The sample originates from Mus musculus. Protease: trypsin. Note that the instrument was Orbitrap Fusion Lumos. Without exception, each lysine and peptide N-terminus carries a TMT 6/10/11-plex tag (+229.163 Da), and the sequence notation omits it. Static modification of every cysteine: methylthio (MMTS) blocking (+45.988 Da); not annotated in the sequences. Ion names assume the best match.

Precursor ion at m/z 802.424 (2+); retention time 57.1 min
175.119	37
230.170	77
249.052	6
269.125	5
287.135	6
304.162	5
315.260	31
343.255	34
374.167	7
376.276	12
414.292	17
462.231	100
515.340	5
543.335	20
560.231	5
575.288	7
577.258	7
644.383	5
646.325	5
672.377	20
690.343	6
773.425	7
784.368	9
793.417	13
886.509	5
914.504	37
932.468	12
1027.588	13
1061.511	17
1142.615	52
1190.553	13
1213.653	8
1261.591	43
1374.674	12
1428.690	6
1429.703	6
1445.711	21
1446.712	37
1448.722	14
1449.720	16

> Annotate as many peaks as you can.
{"y1 +R": 175.119, "y2 +E": 304.162, "y4 +AS": 462.231, "y5 +D": 577.258, "y6 +L": 690.343, "y8 +EL": 932.468, "y9 +Q[Deamidated]": 1061.511, "y10 +E": 1190.553, "y11 +A": 1261.591, "b1 +I": 343.255, "b2 +A": 414.292, "b3 +E": 543.335, "b4 +Q[Deamidated]": 672.377, "b6 +EL": 914.504, "b7 +L": 1027.588, "b8 +D": 1142.615, "b9 +A": 1213.653, "y2-NH3": 287.135, "y3-NH3": 374.167, "y5-NH3": 560.231, "a1": 315.260, "a3": 515.340, "a4": 644.383, "a6": 886.509, "parent-H2O++": 793.417, "tag ion": 230.170}

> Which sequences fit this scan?
IAEQ[Deamidated]ELLDASER
Reliability: 0.99
Runners-up: none close

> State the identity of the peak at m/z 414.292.
Peak at m/z 414.292, assigned b2: the first 2 residues (IA), charge 1+.

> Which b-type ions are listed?
b1, b2, b3, b4, b6, b7, b8 and b9.

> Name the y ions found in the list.
y1, y2, y4, y5, y6, y8, y9, y10 and y11.

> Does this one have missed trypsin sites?
No missed sites.